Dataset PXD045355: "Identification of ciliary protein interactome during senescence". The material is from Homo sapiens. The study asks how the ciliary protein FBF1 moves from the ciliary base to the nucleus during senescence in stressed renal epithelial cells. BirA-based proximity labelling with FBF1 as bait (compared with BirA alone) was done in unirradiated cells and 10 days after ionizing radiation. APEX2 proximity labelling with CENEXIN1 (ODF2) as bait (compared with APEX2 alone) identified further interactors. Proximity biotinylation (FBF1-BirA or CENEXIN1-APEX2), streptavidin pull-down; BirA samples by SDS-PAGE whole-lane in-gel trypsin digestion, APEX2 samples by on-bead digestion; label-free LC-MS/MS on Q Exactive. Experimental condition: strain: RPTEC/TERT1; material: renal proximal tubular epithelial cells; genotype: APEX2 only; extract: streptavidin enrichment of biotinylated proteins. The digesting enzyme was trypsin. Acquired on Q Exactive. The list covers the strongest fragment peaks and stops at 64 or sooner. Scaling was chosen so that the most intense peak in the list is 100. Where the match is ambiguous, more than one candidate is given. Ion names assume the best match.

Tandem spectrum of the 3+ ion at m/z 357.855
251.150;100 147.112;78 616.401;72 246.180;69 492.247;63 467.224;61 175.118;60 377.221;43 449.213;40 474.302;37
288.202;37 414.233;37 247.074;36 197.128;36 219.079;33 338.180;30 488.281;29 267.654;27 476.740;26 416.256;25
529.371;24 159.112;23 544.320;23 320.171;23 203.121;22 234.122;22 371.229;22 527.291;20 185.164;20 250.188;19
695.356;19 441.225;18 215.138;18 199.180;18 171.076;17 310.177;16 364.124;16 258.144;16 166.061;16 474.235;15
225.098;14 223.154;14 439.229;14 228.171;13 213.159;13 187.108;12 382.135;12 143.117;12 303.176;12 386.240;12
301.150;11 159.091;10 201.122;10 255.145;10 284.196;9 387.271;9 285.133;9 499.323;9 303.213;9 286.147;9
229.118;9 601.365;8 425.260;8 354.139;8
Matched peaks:
147.11	y1
223.15	a2
228.17	y2-18
246.18	y2
251.15	b2
320.17	b3-18
338.18	b3
354.14	internal HSE
377.22	y3
439.23	a4
449.21	b4-18
467.22	b4
474.24	y4-18
492.25	y4
Top candidate: LHSELDMVK (almost certain, 99%)
Mods: none
Molecular formula: C46H78N12O15S
Matched intensity: 36%
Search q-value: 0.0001
Protein match: TOM1-like protein 1 (TOM1L1, O75674)
Location: 205-213
Protein's organism: Homo sapiens
Neutral mass: 1070.543 Da
Residues whose order the peaks leave open: L1-H2